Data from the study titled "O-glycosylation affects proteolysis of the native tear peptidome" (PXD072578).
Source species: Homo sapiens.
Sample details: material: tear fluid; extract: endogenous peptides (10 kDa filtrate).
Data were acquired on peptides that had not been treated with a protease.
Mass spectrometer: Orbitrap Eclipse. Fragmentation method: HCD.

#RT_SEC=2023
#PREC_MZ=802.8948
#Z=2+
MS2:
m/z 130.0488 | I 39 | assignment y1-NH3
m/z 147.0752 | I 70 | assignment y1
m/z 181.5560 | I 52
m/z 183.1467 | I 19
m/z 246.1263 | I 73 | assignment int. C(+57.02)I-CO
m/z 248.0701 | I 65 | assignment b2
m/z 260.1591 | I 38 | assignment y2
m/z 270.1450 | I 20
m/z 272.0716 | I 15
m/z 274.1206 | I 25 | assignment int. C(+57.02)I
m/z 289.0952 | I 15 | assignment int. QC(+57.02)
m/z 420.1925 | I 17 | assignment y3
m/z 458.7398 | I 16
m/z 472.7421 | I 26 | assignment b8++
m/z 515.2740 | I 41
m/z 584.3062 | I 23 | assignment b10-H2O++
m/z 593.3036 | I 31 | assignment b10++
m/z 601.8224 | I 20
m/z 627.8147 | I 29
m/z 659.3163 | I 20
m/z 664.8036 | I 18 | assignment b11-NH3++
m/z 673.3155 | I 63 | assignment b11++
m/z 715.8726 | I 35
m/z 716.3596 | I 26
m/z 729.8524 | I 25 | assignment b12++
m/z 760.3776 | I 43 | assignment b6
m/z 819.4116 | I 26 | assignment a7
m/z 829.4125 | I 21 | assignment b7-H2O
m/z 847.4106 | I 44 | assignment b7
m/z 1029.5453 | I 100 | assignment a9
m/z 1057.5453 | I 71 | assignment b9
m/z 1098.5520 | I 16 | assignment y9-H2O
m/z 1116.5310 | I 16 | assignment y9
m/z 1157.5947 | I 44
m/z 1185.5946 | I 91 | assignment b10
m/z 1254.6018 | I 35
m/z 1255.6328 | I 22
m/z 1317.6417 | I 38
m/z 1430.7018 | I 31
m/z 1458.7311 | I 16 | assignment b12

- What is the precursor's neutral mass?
  1603.775 Da [(m/z − 1.00728) × 2].

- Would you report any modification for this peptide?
  Yes. The peptide carries the following: carbamidomethylation on C2 and carbamidomethylation on C11.

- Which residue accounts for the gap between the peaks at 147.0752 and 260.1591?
  That is a gap of 113.0839, so it matches leucine or isoleucine (L/I) (residue mass 113.0841).

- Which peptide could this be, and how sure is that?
  SC(+57.02)IKRDSPIQC(+57.02)IQ (confidence 99%)

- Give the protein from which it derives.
  Lactotransferrin (LTF, P02788), residues 54 to 66.

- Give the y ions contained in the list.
  y1, y2, y3 and y9.

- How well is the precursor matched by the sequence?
  Using the theoretical m/z of 802.8978, one obtains an error of -3.7 ppm.